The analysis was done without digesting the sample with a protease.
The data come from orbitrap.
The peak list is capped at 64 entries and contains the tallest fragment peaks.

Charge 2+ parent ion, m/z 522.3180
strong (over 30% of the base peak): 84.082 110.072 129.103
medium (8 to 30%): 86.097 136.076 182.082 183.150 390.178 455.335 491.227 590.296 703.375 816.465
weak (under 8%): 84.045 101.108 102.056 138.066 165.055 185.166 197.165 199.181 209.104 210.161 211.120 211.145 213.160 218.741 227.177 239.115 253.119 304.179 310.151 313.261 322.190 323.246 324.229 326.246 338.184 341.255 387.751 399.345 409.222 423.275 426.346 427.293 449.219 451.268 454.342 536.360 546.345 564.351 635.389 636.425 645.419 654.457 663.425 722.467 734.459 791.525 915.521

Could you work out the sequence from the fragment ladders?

The precursor ion at m/z 522.3180 carries charge 2+, so its neutral mass is 1042.621 Da.

y series | from C-terminus | start H2O + H+ (19.018):
y1 182.082: +163.064 = Y
y2 253.119: +71.037 = A
y3 390.178: +137.059 = H
y4 491.227: +101.049 = T
y5 590.296: +99.069 = V
y6 703.375: +113.079 = L/I
y7 816.465: +113.090 = L/I
The whole peptide (MH+) lies 227.16 above the last y ion, matching a gap, perhaps K + V

b ions read from the N-terminal end; the starting point is a proton (1.007):
b ion 341.255: +340.248 = a gap of unknown composition
b ion 454.342: +113.087 = L/I
b ion 654.457: +200.115 = a gap, perhaps L/I + S, or T + V
Going from the last b ion to the whole peptide (MH+ minus water): 371.16 = a gap of unknown composition

From these steps alone: <227.16>LLVTHAY. L = Leu or Ile.

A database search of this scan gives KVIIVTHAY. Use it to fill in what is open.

227.16: KV, 227.163 by calculation
The whole peptide comes to 1042.618 Da, against 1042.621 measured.

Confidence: 0.99
Ions assigned: 182.082 = y1, 253.119 = y2, 390.178 = y3, 491.227 = y4, 590.296 = y5, 703.375 = y6, 816.465 = y7, 341.255 = b3, 454.342 = b4, 654.457 = b6, 210.161 = b2-H2O, 211.145 = b2-NH3, 323.246 = b3-H2O, 324.229 = b3-NH3, 387.751 = b7-NH3^2, 101.108 = a1, 313.261 = a3, 426.346 = a4, 185.166 = int. VI-CO, 199.181 = int. II-CO, 209.104 = int. HA, 211.120 = int. TH-CO, 213.160 = int. VI, 227.177 = int. II, 239.115 = int. TH, 310.151 = int. THA, 326.246 = int. VII, 338.184 = int. VTH, 409.222 = int. VTHA, 427.293 = int. IIVT, 451.268 = int. IVTH, 84.082 = immonium K-NH3, 86.097 = immonium L/I, 110.072 = immonium H, 136.076 = immonium Y